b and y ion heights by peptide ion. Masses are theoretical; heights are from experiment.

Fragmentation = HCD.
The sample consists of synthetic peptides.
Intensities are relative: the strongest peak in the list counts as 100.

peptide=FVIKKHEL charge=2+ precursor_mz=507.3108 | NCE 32
132.102	5 <y1>
247.144	65 <b2>
261.145	4 <y2>
327.700	9 <y5²⁺>
360.228	5 <b3>
377.242	8 <b6²⁺>
384.242	50 <y6²⁺>
398.203	68 <y3>
433.777	35 <y7²⁺>
441.763	23 <b7²⁺>
488.323	1 <b4>
526.298	37 <y4>
616.418	8 <b5>
654.393	67 <y5>
753.477	4 <b6>
767.477	100 <y6>
866.546	10 <y7>

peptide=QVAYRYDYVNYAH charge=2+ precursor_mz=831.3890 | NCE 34
156.077	100 <y1>
227.114	26 <y2>
228.134	4 <b2>
299.171	2 <b3>
390.177	6 <y3>
504.220	4 <y4>
530.248	3 <b8²⁺>
579.783	1 <b9²⁺>
618.336	2 <b5>
896.426	17 <b7>
1059.489	8 <b8>
1158.558	6 <b9>
1272.601	14 <b10>
1434.644	2 <y11>
1435.664	6 <b11>
1506.701	7 <b12>

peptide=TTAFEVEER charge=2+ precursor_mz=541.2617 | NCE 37
175.119	23 <y1>
203.103	40 <b2>
274.140	7 <b3>
304.162	65 <y2>
404.695	2 <y6²⁺>
421.208	1 <b4>
433.204	23 <y3>
532.273	64 <y4>
661.315	64 <y5>
808.384	79 <y6>
879.421	100 <y7>
980.468	7 <y8>

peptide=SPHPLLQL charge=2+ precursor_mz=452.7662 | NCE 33
132.102	58 <y1>
185.092	4 <b2>
260.160	6 <y2>
266.648	8 <b5²⁺>
322.151	63 <b3>
323.190	5 <b6²⁺>
419.204	12 <b4>
532.288	100 <b5>
583.381	1 <y5>
645.372	67 <b6>
773.430	13 <b7>

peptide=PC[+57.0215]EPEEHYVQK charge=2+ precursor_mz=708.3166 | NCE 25
147.113	5 <y1>
258.091	44 <b2>
275.171	17 <y2>
374.240	9 <y3>
387.133	67 <b3>
440.169	2 <b7²⁺>
515.254	7 <y8²⁺>
521.700	10 <b8²⁺>
537.303	11 <y4>
571.235	10 <b9²⁺>
613.229	2 <b5>
635.264	35 <b10²⁺>
659.790	40 <y10²⁺>
674.362	12 <y5>
742.271	7 <b6>
803.405	6 <y6>
879.330	9 <b7>
932.447	2 <y7>
1029.500	100 <y8>
1042.393	13 <b8>
1141.462	28 <b9>
1158.543	42 <y9>
1269.521	10 <b10>
1318.573	9 <y10>